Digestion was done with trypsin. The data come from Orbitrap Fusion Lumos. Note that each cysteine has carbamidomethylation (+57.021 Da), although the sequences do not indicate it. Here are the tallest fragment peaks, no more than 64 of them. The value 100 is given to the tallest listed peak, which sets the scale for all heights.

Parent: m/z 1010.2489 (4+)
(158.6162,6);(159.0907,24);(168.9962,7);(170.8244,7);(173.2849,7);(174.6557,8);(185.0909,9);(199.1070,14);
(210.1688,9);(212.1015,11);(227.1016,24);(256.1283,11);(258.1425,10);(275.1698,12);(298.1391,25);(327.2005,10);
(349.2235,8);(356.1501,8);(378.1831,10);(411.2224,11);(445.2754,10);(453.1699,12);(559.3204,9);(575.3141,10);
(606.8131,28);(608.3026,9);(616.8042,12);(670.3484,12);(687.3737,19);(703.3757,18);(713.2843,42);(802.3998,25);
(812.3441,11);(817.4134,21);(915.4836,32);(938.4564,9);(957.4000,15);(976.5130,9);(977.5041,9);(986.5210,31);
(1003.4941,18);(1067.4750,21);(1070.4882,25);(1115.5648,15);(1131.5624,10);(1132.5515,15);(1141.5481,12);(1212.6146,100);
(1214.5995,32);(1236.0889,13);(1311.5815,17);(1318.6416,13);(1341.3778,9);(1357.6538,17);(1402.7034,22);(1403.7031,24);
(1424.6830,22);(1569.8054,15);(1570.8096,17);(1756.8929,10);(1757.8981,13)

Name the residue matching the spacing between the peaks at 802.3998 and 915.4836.
The interval measures 113.0838 and matches leucine or isoleucine (L/I), residue mass 113.0841.

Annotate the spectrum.
mz,ion
159.09,immonium W
185.09,int. PS
199.11,int. EP-CO
227.10,int. EP
256.13,int. APS
258.14,y2-NH3
275.17,y2
298.14,int. PEA
411.22,int. LPEA
445.28,y4
453.17,int. HEGE
559.32,y5
575.31,b5
606.81,y11++
616.80,b11++
670.35,y6-NH3
687.37,y6
703.38,b6
713.28,int. PYHEGE
802.40,y7
817.41,b8
915.48,y8
986.52,y9
1003.49,b9
1115.56,y10
1131.56,b10
1132.55,y20-H2O++
1141.55,y20++
1212.61,y11
1214.60,b11-H2O
1318.64,y24++
1402.70,b13
1403.70,y26++
1569.81,y14
1570.81,y14 isotope
1756.89,b17
1757.90,b17 isotope

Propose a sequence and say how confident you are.
KLDFAQGGWQTVAPSAVPYHEGEPFLPEALDQNGIQK (near certain)

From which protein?
NADH:flavin oxidoreductase/NADH oxidase (Fjoh_1165, A5FKS1), residues 119 to 155.

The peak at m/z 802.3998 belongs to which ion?
m/z 802.3998 is labelled y7, which refers to the last 7 residues (DQNGIQK), charge 1+.